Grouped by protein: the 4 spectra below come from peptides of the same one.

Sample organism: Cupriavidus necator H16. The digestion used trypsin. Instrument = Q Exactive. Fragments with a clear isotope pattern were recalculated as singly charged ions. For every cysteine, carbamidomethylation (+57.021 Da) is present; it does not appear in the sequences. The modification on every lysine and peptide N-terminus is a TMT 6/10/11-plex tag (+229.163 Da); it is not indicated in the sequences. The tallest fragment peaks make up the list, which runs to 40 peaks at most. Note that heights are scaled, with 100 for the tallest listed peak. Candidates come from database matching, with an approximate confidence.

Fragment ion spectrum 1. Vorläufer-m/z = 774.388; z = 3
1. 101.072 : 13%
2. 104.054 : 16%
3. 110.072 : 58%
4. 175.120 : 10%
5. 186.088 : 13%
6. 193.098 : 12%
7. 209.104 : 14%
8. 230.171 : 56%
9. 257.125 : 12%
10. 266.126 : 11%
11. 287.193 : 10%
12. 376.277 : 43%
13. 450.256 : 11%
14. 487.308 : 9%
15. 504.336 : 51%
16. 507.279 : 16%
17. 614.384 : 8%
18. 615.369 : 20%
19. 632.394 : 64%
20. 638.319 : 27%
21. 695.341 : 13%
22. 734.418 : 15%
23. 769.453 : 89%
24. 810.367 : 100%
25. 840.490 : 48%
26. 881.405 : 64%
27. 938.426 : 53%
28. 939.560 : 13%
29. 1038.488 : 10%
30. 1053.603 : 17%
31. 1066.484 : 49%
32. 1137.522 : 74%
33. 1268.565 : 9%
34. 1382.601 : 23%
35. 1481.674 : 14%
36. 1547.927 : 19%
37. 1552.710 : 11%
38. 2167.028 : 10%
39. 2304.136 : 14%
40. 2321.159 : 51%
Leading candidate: GYGMGDAGQAMNVAHQQK
Confidence: 0.99
Assignments:
* 376.277 = y1
* 504.336 = y2
* 632.394 = y3
* 769.453 = y4
* 840.490 = y5
* 939.560 = y6
* 1053.603 = y7
* 287.193 = b1
* 450.256 = b2
* 507.279 = b3
* 638.319 = b4
* 695.341 = b5
* 810.367 = b6
* 881.405 = b7
* 938.426 = b8
* 1066.484 = b9
* 1137.522 = b10
* 1268.565 = b11
* 1382.601 = b12
* 1481.674 = b13
* 1552.710 = b14
* 487.308 = y2-NH3
* 614.384 = y3-H2O
* 615.369 = y3-NH3
* 1038.488 = a9
* 2321.159 = precursor
* 186.088 = int(GQ)
* 209.104 = int(AH)
* 257.125 = int(QQ)
* 266.126 = int(HQ)
* 101.072 = imm Q
* 104.054 = imm M
* 110.072 = imm H
* 230.171 = cleaved tag

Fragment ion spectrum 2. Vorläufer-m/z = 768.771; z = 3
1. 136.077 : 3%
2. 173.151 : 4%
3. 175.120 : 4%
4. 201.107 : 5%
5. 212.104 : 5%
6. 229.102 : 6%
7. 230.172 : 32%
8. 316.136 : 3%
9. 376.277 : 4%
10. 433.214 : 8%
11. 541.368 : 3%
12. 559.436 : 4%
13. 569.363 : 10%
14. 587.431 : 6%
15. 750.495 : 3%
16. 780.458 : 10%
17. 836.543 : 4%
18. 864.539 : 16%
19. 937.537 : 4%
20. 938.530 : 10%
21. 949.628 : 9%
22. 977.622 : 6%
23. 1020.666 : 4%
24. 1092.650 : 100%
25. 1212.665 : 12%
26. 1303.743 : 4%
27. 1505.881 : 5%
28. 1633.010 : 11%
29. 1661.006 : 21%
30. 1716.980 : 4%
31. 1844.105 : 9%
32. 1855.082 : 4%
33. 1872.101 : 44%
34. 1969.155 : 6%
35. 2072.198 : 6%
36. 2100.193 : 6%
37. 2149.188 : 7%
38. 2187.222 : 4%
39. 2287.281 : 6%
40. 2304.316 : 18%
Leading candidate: KYNLDPNKPNPMSV
Confidence: 0.99
Assignments:
* 433.214 = y4
* 1212.665 = y9
* 587.431 = b1
* 750.495 = b2
* 864.539 = b3
* 977.622 = b4
* 1092.650 = b5
* 1303.743 = b7
* 1661.006 = b8
* 1872.101 = b10
* 1969.155 = b11
* 2100.193 = b12
* 2187.222 = b13
* 1855.082 = b10-NH3
* 559.436 = a1
* 836.543 = a3
* 949.628 = a4
* 1633.010 = a8
* 1844.105 = a10
* 2072.198 = a12
* 2304.316 = precursor
* 201.107 = int(PM-CO)
* 212.104 = int(PN)
* 229.102 = int(PM)
* 316.136 = int(PMS)
* 569.363 = int(PNK)
* 780.458 = int(PNKPN)
* 136.077 = imm Y
* 230.172 = cleaved tag

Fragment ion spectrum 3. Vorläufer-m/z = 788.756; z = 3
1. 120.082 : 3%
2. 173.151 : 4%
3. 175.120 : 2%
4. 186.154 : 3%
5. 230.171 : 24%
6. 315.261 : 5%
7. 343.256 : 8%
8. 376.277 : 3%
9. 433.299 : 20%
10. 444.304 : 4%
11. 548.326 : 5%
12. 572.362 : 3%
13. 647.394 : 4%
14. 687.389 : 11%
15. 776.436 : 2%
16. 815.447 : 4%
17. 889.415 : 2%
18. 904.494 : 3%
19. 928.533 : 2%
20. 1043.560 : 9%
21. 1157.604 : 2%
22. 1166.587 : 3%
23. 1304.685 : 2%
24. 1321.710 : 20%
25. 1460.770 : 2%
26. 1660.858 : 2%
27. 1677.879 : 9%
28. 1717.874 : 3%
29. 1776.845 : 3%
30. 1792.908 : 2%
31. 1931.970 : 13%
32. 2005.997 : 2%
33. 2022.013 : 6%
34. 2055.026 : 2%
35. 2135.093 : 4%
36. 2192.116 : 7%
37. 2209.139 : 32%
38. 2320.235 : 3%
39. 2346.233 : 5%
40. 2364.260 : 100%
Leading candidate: LTQDQLDNFRQEVDGK
Confidence: 0.99
Assignments:
* 376.277 = y1
* 433.299 = y2
* 548.326 = y3
* 647.394 = y4
* 776.436 = y5
* 904.494 = y6
* 1321.710 = y9
* 1677.879 = y12
* 1792.908 = y13
* 2022.013 = y15
* 343.256 = b1
* 444.304 = b2
* 572.362 = b3
* 687.389 = b4
* 815.447 = b5
* 928.533 = b6
* 1043.560 = b7
* 1157.604 = b8
* 1460.770 = b10
* 1717.874 = b12
* 1931.970 = b14
* 1660.858 = y12-NH3
* 315.261 = a1
* 2364.260 = precursor
* 120.082 = imm F
* 230.171 = cleaved tag

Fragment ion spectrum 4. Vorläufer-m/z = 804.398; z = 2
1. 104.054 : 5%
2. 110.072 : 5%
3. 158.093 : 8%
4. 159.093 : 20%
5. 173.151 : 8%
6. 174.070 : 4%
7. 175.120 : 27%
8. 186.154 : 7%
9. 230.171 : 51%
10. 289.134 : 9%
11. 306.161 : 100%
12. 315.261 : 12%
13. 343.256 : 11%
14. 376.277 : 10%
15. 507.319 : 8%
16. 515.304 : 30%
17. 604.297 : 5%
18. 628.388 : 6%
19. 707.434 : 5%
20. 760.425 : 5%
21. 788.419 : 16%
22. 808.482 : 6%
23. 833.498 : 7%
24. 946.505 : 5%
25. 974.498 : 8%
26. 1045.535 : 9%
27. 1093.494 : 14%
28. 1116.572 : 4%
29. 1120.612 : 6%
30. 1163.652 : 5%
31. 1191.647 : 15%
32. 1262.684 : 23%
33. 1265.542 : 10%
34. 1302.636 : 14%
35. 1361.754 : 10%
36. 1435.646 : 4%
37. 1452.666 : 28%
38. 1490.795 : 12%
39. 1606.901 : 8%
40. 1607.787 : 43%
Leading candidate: IGDLCWAAADMR
Confidence: 0.99
Assignments:
* 175.120 = y1
* 306.161 = y2
* 1093.494 = y9
* 1265.542 = y11
* 343.256 = b1
* 515.304 = b3
* 628.388 = b4
* 788.419 = b5
* 974.498 = b6
* 1045.535 = b7
* 1116.572 = b8
* 1302.636 = b10
* 158.093 = y1-NH3
* 289.134 = y2-NH3
* 315.261 = a1
* 760.425 = a5
* 946.505 = a6
* 1607.787 = precursor
* 104.054 = imm M
* 159.093 = imm W
* 230.171 = cleaved tag

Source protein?
Pyruvate dehydrogenase E1 component (pdhA, Q59097).

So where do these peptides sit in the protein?
LTQDQLDNFRQEVDGK (164-179), GYGMGDAGQAMNVAHQQK (399-416), IGDLCWAAADMR (614-625), KYNLDPNKPNPMSV (882-895).

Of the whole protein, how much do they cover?
Coverage: 60 of 895 residues, 7%.